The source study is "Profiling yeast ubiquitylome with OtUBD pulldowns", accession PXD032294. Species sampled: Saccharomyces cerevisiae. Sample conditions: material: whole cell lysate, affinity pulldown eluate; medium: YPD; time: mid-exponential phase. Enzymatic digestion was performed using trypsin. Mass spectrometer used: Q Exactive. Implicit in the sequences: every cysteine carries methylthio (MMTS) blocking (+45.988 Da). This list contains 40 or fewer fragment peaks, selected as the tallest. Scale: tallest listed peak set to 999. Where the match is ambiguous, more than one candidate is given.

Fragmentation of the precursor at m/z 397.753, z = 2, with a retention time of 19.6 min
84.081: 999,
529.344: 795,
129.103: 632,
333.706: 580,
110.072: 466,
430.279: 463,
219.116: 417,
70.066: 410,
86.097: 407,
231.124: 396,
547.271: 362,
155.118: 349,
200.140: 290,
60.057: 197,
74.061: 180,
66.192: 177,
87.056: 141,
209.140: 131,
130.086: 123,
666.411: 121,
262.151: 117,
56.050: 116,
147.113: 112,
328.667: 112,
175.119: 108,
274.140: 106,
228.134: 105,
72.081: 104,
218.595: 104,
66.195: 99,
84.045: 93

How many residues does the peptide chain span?
A total of 7 residues.

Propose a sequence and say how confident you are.
KHVAALR (0.98)

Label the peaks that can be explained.
y1 +R (175.119) | y4 +AAL (430.279) | y5 +V (529.344) | y6 +H (666.411) | y6++ (333.706) | immonium V (72.081) | immonium K-NH3 (84.081) | immonium L/I (86.097) | immonium H (110.072)

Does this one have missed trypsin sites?
Uncut after K1; total 1.

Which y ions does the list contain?
y1, y4, y5 and y6.

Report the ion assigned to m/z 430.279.
m/z 430.279 is due to y4, that is, the last 4 residues (AALR), charge 1+.

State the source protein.
Large ribosomal subunit protein uL6A (RPL9A, P05738), residues 63 to 69 (shared; other genes: 1).